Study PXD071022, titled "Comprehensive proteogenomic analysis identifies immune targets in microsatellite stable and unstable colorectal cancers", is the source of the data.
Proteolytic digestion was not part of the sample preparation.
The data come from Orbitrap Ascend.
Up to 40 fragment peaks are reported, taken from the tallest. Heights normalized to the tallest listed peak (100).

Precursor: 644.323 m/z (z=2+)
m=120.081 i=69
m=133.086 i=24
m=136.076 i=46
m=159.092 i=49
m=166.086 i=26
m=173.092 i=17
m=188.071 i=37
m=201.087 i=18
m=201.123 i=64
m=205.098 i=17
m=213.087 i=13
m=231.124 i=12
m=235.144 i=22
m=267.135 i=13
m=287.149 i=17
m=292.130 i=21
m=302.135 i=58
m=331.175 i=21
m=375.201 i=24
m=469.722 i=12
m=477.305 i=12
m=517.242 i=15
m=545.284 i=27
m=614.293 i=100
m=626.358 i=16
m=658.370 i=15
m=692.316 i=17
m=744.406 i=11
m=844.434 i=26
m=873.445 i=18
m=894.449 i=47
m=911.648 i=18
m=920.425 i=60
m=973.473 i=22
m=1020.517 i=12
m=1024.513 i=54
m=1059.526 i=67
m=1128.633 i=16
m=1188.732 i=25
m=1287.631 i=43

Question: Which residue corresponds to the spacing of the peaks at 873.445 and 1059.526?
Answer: A residue mass of 186.079, that of tryptophan (W), matches the observed gap of 186.081.

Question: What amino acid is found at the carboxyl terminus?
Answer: F, phenylalanine.

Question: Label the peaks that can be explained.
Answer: y1 +F at 166.086; y6 at 744.406; y7 +E at 873.445; y8 +W at 1059.526; b7++ at 469.722; b7-H2O at 920.425; a2 at 201.123; prec at 1287.631; F immonium at 120.081; W immonium at 159.092

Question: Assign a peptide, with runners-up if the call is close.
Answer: DIWEEKHIAF, probability 99%

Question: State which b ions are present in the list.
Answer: b7.

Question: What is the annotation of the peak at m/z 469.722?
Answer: m/z 469.722 is assigned as b7++, that is, the first 7 residues (DIWEEKH), charge 2+.

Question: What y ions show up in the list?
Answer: y1, y6, y7 and y8.

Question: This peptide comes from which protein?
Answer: Serine/threonine-protein phosphatase 6 regulatory subunit 3 (PPP6R3, Q5H9R7), residues 621 to 630.